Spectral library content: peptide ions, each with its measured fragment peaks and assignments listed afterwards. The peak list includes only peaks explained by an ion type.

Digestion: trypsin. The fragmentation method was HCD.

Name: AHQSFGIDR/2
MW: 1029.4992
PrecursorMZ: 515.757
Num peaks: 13
86.096 28 L/I immonium
110.071 8 H immonium
175.118 42 y1+
181.108 15 a2+
209.102 94 b2+
337.161 21 b3+
424.196 9 b4+
480.235 25 y8++
607.323 9 y5+
694.351 55 y6+
804.399 16 y7-H2O+
805.384 18 y7-NH3+
822.408 100 y7+
Match probability: 99%

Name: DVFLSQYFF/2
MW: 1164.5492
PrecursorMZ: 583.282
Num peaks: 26
86.096 2 L/I immonium
101.071 2 Q immonium
120.080 100 F immonium
136.075 20 Y immonium
166.085 63 y1+
187.107 66 a2+
215.102 33 b2+
216.098 21 SQ internal
233.165 9 FL-CO internal
261.159 9 FL internal
283.143 15 YF-CO internal
311.139 12 YF internal
313.154 24 y2+
329.181 8 LSQ internal
361.151 3 SQY-H2O internal
362.170 39 b3+
379.160 10 SQY internal
475.255 17 b4+
476.251 6 FLSQ internal
492.243 4 LSQY internal
526.231 5 SQYF internal
562.286 10 b5+
672.332 3 b6-H2O+
673.312 3 b6-NH3+
690.344 7 b6+
853.405 13 b7+
Match probability: 99%